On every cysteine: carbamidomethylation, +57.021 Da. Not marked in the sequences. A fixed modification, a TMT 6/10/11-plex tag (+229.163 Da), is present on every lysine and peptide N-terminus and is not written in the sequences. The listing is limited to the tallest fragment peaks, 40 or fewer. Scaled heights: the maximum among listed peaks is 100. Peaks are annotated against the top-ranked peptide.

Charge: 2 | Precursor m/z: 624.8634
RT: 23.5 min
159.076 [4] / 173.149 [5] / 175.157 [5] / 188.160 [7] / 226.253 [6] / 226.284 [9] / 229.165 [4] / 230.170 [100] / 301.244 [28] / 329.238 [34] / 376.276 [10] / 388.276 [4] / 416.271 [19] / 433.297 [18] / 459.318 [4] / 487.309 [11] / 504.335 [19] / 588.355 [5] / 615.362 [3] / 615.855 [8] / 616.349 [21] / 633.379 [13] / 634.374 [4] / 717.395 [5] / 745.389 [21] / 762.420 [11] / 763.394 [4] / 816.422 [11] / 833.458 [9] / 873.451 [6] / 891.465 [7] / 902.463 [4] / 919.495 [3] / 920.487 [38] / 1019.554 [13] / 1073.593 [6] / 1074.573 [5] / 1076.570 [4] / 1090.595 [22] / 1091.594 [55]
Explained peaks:
y1 +K 376.276
y2 +G 433.297
y3 +A 504.335
y4 +E 633.379
y5 +E 762.420
y6 +A 833.458
y7 +S 920.487
b1 +V 329.238
b2 +S 416.271
b3 +A 487.309
b4 +E 616.349
b5 +E 745.389
b6 +A 816.422
b7 +G 873.451
y4-H2O 615.362
a1 301.244
a2 388.276
a3 459.318
a4 588.355
a5 717.395
prec-H2O^2+ 615.855
internal SA 159.076
intact tag 230.170
Ranking:
1. VSAEEAGK [99%]
Mods: only the fixed ones
Chemical formula: C48[13C]8H95N11[15N]2O18
Intensity explained: 71%
Cleavages seen: 7 of 7
Neutral mass: 1247.712 Da

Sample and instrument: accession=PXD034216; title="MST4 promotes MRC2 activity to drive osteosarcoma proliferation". The sample material stems from Homo sapiens. Cleavage enzyme: trypsin. Peptides were fragmented with HCD and the spectra were recorded on Orbitrap Fusion.